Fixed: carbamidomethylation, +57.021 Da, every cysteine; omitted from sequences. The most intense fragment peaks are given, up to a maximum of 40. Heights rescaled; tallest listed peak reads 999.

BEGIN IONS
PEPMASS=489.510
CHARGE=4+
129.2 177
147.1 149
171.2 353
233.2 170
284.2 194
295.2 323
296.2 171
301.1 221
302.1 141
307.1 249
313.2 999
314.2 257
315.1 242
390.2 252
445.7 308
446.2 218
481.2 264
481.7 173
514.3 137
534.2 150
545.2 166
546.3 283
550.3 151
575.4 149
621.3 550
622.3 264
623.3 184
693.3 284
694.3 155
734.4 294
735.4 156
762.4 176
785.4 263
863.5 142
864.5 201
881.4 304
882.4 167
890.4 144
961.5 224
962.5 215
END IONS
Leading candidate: KGHLNPDQAIFISNLCK (confidence 99%)
PTMs: only the fixed ones | Explained intensity: 44% | Bond coverage: 10 of 16 | From protein: Sulfotransferase (Tery_1486, Q115Q0) | Protein positions: 284-300 | Organism: Trichodesmium erythraeum | Measured neutral mass: 1954.011 Da
Peak assignments:
129.2: y1-H2O
147.1: y1
295.2: a3
307.1: y2
445.7: b8(2+)
481.2: b9(2+)
534.2: y4
550.3: b5
621.3: y5
622.3: y5+i
734.4: y6
735.4: y6+i
762.4: b7
863.5: y7-H2O
881.4: y7
882.4: y7+i
890.4: b8
961.5: b9

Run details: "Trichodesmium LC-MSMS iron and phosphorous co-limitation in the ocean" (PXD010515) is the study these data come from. The sample was prepared from Trichodesmium erythraeum IMS101. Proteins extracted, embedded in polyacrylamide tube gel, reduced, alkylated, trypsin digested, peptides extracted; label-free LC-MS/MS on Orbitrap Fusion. The sample: strain: IMS101. The digest was prepared with trypsin. MS/MS acquired on Orbitrap Fusion. Fragment m/z values are accurate only to about 0.5.